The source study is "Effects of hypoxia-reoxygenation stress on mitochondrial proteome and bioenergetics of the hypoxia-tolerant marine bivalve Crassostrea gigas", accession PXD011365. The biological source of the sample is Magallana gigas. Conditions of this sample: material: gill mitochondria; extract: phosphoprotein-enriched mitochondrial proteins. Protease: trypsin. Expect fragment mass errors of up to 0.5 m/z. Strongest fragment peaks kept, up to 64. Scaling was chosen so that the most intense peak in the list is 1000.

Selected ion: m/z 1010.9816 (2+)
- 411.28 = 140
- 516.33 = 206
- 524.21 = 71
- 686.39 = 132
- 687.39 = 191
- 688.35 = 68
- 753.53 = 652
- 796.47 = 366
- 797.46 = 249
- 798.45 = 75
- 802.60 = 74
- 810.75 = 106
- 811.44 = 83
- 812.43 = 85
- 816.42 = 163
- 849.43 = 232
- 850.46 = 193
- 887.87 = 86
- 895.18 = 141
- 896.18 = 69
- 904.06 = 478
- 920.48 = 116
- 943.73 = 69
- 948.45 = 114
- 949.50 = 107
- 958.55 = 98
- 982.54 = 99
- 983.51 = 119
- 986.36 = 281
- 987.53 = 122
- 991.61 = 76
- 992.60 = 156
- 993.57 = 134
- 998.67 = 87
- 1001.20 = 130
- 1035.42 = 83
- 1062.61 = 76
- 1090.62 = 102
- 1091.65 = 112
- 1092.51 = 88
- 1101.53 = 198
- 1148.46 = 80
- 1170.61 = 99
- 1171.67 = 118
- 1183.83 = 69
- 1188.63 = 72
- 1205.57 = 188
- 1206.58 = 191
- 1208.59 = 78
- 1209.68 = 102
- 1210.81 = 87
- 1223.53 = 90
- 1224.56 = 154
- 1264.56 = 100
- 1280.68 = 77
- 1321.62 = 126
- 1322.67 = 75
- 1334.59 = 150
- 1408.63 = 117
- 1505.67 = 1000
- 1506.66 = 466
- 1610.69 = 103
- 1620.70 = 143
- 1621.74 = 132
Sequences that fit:
1) LTWDPSGYDGIEYIYTK 0.99
Monoisotopic mass: 2019.9466 Da | Error: +1.0 ppm | Explained intensity: 50% | Source protein: Cytosolic Fe-S cluster assembly factor NARFL (CGI_10008280, K1RLH2) | Position in protein: 263-279 | Order not fixed by the main ion series: L1-T2, Y15-K17
Fragment ions: y3 at 411.28; b4 at 516.33; y4 at 524.21; y5 at 687.39; y5 iso1 at 688.35; y13++ at 753.53; y6 at 816.42; y15++ at 904.06; b8 at 920.48; b9 at 1035.42; b10 at 1092.51; y9 at 1101.53; b11 at 1205.57; y10 at 1264.56; y11 at 1321.62; y11 iso1 at 1322.67; b12 at 1334.59; y12 at 1408.63; y13 at 1505.67; y13 iso1 at 1506.66; b14 at 1610.69; y14 at 1620.70; y14 iso1 at 1621.74